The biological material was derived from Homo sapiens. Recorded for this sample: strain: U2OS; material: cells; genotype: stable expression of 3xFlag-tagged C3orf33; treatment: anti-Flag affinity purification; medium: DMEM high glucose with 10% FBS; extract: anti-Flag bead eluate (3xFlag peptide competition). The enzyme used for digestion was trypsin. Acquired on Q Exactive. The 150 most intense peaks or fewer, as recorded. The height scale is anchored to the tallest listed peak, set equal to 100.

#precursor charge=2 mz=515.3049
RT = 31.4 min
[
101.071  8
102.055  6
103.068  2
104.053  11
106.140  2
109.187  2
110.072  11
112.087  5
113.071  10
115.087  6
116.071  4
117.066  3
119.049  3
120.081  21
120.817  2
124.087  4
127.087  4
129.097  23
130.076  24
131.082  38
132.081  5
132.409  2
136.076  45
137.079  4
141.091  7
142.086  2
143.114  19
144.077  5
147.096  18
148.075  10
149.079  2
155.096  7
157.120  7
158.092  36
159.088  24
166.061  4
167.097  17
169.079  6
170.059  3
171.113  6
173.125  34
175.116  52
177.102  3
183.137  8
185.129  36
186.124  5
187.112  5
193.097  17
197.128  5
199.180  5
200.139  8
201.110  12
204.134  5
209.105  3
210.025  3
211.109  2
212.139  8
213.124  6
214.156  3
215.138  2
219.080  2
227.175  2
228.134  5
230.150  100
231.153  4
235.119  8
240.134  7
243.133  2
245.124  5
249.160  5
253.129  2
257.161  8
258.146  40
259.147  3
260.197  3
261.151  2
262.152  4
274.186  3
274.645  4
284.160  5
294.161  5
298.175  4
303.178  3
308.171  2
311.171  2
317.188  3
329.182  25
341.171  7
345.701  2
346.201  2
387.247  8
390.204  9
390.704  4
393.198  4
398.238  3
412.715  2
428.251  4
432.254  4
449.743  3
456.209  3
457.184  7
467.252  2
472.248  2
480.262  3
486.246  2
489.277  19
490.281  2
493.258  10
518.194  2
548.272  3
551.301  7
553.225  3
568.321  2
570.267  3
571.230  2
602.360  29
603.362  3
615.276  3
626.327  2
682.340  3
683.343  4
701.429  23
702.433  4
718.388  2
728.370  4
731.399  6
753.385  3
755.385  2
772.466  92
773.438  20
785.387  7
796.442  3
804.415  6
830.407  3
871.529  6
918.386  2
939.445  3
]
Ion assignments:
175.12 y_1 +R
262.15 y_2 +S
432.25 y_4 +GI
489.28 y_5 +G
602.36 y_6 +I
701.43 y_7 +V
772.47 y_8 +A
871.53 y_9 +V
258.15 b_2 +[Carbamidomethyl]-TV
329.18 b_3 +A
428.25 b_4 +V
158.09 y_1-NH3
245.12 y_2-NH3
472.25 y_5-NH3
240.13 b_2-H2O
311.17 b_3-H2O
131.08 a_1
230.15 a_2
171.11 int(VA)
228.13 int(IGG)
112.09 R-NH3 immonium
231.15 a_2 iso1
259.15 b_2 iso1
490.28 y_5 iso1
603.36 y_6 iso1
702.43 y_7 iso1
What it could be:
1. [Carbamidomethyl]-TVAVIGGISR - 75%
Observed mass: 1028.595 Da